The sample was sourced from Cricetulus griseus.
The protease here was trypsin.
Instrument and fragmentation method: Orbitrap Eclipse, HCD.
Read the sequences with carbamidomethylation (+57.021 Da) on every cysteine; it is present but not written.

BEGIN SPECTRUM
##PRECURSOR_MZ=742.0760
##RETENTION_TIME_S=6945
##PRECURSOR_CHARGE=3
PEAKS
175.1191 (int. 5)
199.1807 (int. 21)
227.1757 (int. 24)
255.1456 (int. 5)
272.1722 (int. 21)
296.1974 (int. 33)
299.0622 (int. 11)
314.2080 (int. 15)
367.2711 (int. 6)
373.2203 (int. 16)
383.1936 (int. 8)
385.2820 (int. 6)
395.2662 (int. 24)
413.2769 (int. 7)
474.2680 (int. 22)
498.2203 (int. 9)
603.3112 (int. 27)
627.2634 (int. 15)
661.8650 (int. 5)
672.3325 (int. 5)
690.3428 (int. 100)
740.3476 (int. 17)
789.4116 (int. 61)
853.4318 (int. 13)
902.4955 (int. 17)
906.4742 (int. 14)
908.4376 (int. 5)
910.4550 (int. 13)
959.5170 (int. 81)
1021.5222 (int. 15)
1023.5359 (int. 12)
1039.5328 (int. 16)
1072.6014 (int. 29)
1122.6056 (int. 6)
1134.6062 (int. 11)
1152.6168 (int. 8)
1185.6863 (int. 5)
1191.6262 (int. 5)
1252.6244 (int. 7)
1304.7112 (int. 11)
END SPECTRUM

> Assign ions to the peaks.
175.1191: y1, 199.1807: a2, 227.1757: b2, 255.1456: y2-NH3, 272.1722: y2, 296.1974: b3-H2O, 314.2080: b3, 373.2203: y3, 383.1936: internal PAVD, 385.2820: a4, 395.2662: b4-H2O, 413.2769: b4, 474.2680: y4, 498.2203: internal PAVDD, 603.3112: y5, 627.2634: internal PAVDDE, 672.3325: y6-H2O, 690.3428: y6, 789.4116: y7, 902.4955: y8, 906.4742: y17++, 959.5170: y9, 1021.5222: b10-H2O, 1039.5328: b10, 1072.6014: y10, 1134.6062: b11-H2O, 1152.6168: b11, 1185.6863: y11, 1304.7112: b13-H2O

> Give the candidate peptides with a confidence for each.
ILSVPAVDDEILGLVSETTPR
Confidence: 99%

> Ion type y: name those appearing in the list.
y1, y2, y3, y4, y5, y6, y7, y8, y9, y10, y11 and y17.